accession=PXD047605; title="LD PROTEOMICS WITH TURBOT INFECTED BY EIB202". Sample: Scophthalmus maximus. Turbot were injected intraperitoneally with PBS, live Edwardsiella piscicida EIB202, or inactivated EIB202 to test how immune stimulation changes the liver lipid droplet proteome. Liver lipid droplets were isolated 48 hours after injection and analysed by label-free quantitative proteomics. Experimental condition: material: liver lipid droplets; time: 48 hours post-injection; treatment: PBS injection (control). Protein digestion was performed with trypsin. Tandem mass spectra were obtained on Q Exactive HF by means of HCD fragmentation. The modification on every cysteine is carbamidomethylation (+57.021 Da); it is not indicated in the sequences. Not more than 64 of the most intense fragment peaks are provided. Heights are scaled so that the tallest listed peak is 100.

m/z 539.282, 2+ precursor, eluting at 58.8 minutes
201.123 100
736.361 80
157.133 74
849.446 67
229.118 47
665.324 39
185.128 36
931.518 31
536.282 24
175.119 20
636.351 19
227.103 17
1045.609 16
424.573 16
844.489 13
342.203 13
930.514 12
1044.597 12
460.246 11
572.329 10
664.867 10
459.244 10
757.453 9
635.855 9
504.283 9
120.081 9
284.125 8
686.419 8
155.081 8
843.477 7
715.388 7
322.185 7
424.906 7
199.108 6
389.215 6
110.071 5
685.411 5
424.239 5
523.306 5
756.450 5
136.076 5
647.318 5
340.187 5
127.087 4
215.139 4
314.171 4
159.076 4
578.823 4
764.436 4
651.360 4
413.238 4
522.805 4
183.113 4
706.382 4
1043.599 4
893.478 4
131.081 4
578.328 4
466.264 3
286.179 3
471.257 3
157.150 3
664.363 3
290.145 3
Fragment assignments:
F immonium 120.081
y1 175.119
a2 201.123
b2 229.118
y2 290.145
b3 342.203
y3 389.215
b4 413.238
y4 536.282
y5-18 647.318
y5 665.324
y6 736.361
y7 849.446
Likeliest peptide: DILAEFVDR 99%
Modified residues: none; Intensity explained: 46%; Bonds covered: 7 of 8; Measured neutral mass: 1076.549 Da; Order not shown by the fragments: D1-I2
Likely interfering peptide: ALELFPM[Oxidation]LK/2 at m/z 539.31, with b2 185.128, b3 314.171, y4 504.283, y6 764.436, y7 893.478